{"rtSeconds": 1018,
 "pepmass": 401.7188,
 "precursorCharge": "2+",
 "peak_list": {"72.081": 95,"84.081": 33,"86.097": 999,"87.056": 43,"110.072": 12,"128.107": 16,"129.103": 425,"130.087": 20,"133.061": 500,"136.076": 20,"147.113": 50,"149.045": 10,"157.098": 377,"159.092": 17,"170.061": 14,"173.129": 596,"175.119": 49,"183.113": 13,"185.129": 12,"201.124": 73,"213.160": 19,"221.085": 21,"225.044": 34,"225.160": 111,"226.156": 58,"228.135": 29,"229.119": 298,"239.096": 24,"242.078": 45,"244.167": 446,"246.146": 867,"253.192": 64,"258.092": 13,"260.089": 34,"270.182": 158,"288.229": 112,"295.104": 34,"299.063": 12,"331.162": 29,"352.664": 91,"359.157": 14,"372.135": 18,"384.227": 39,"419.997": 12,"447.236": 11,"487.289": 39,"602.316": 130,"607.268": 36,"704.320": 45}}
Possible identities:
  SLDSGVPK - 95%
Mods: none | Calculated mass: 801.4232 Da | Cleavages seen: 4 of 7 | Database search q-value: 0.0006 | Observed mass: 801.423 Da | Termini: one end was not made by the enzyme | Residues the ladder does not order: S1-L2, S4-V6
Explained peaks: 72.081 -> immonium V; 84.081 -> immonium K-NH3; 86.097 -> immonium L/I; 129.103 -> y1-H2O; 130.087 -> y1-NH3; 147.113 -> y1; 173.129 -> a2; 183.113 -> b2-H2O; 201.124 -> b2; 226.156 -> y2-H2O; 242.078 -> int DSG-H2O; 244.167 -> y2; 260.089 -> int DSG; 359.157 -> int DSGV; 487.289 -> y5; 602.316 -> y6

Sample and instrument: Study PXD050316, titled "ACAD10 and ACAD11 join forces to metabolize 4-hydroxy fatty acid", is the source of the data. The biological source of the sample is Homo sapiens. Experimental condition: material: cell lysate affinity pull-down; extract: anti-HA pull-down. Digestion was done with trypsin. Note that the data were acquired on Orbitrap Fusion Lumos with HCD fragmentation.